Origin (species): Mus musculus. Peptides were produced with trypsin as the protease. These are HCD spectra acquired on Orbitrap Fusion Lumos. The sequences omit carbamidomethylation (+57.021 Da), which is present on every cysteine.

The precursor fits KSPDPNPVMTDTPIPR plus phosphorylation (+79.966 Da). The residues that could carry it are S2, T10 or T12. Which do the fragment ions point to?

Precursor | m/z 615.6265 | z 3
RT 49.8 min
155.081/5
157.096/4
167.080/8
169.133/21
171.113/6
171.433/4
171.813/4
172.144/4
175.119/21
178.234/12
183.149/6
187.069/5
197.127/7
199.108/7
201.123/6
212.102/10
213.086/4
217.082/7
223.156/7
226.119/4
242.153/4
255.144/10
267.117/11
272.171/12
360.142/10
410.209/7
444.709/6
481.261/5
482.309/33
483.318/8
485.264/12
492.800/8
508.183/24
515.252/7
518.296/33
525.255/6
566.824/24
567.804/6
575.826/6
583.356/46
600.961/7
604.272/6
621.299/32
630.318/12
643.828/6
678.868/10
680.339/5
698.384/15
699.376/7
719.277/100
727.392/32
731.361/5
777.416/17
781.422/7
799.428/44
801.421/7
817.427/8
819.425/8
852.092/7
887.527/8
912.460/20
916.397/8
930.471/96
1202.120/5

The site is S2, and the peptide is written KS[+79.9663]PDPNPVMTDTPIPR. Placement on S2 fits b6 at 719.277, y7 at 799.428 and y8 at 930.471; placement on T10 does not. Looking at y5 at 583.356, b6 at 719.277 and y8 at 930.471, the match is with S2, not with T12.

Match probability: 99%
Marked peaks:
y1: 175.119
y2: 272.171
y4: 482.309
y5: 583.356
y6: 698.384
y7: 799.428
y8: 930.471
b4: 508.183
b6: 719.277
b6^2: 360.142
y2-NH3: 255.144
y7-H2O: 781.422
y8-H2O: 912.460
b6-H3PO4: 621.299
b8-H3PO4: 817.427
b10-H3PO4^2: 525.255
PV-CO internal: 169.133
TP-CO internal: 171.113
PV internal: 197.127
TP internal: 199.108
PN internal: 212.102
PD internal: 213.086
TD internal: 217.082